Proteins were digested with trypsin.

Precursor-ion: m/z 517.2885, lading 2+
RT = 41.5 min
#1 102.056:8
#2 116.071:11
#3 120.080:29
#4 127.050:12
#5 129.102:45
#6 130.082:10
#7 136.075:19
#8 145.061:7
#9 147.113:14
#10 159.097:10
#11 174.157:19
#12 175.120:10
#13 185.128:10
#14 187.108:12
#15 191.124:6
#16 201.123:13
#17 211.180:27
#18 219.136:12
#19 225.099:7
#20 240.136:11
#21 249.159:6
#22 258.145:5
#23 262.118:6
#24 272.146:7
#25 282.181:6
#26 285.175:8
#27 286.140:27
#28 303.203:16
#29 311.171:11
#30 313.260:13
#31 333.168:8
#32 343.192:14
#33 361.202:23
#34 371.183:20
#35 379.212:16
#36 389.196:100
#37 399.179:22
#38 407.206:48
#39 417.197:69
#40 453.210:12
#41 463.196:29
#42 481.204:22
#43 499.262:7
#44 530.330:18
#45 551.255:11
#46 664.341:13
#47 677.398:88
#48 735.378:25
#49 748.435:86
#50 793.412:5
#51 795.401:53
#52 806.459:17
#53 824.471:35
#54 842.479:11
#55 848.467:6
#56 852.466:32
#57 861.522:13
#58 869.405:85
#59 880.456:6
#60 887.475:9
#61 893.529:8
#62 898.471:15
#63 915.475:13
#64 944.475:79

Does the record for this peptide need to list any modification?
None to report.

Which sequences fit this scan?
GDLAFNLGVK - confident

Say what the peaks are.
m/z 147.113: y1 +K
m/z 303.203: y3 +GV
m/z 530.330: y5 +NL
m/z 677.398: y6 +F
m/z 748.435: y7 +A
m/z 861.522: y8 +L
m/z 286.140: b3 +GDL
m/z 129.102: y1-H2O
m/z 145.061: a2
m/z 258.145: a3
m/z 120.080: imm F